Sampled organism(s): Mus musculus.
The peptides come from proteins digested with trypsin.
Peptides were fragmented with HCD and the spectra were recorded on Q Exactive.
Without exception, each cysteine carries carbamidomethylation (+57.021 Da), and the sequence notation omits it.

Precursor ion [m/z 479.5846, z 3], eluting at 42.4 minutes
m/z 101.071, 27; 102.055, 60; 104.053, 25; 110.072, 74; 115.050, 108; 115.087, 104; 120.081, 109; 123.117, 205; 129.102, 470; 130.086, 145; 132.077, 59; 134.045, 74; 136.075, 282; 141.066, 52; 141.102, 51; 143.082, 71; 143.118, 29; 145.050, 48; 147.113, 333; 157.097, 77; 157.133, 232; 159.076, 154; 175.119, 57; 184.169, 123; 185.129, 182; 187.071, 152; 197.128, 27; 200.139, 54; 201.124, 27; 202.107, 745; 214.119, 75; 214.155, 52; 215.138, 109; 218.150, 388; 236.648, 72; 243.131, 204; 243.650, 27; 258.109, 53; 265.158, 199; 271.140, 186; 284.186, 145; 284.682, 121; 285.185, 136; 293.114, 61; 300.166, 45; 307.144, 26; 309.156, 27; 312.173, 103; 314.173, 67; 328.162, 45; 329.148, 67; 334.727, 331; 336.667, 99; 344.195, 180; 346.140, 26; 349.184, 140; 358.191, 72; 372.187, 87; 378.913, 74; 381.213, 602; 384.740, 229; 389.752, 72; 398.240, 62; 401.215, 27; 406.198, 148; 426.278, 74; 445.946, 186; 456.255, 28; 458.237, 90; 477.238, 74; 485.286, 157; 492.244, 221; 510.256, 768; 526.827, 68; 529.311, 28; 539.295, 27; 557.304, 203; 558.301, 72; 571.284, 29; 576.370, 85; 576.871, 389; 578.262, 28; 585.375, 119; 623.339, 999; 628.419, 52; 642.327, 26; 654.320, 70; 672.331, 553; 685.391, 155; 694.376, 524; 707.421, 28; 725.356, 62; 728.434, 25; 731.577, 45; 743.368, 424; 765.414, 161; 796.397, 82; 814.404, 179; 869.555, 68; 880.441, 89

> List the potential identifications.
TK[GG]GGVDAALEYAK
ID confidence: 0.99

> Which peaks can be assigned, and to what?
623.339: y5 | 510.256: y4 | 381.213: y3 | 672.331: b6 | 694.376: y6 | 129.102: y1-H2O | 743.368: b7 | 218.150: y2 | 147.113: y1 | 136.075: Y immonium | 157.133: internal AL-CO | 492.244: y4-H2O | 557.304: b5 | 185.129: internal AL | 344.195: b2 | 814.404: b8 | 765.414: y7 | 159.076: internal DA-CO | 187.071: internal DA | 406.198: internal LEY | 130.086: y1-NH3 | 115.050: internal GG | 115.087: internal AA-CO | 312.173: y5++ | 336.667: b6++ | 458.237: b4 | 880.441: y8 | 372.187: b7++ | 796.397: b8-H2O | 157.097: internal GV | 214.119: internal GGV | 143.082: internal AA | 654.320: b6-H2O | 329.148: internal GGVD | 314.173: internal ALE | 725.356: b7-H2O | 293.114: internal EY | 102.055: E immonium | 200.139: y2-H2O | 258.109: internal DAA | 300.166: internal K[GG]G | 456.255: internal K[GG]GGV | 529.311: a5 | 539.295: b5-H2O | 201.124: y2-NH3 | 401.215: b3

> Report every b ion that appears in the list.
b2, b3, b4, b5, b6, b7 and b8.

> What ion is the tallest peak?
The peak at m/z 623.339 comes from y5, that is, the last 5 residues (LEYAK), charge 1+.

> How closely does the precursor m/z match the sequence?
Calc. m/z 479.5842, error +0.9 ppm.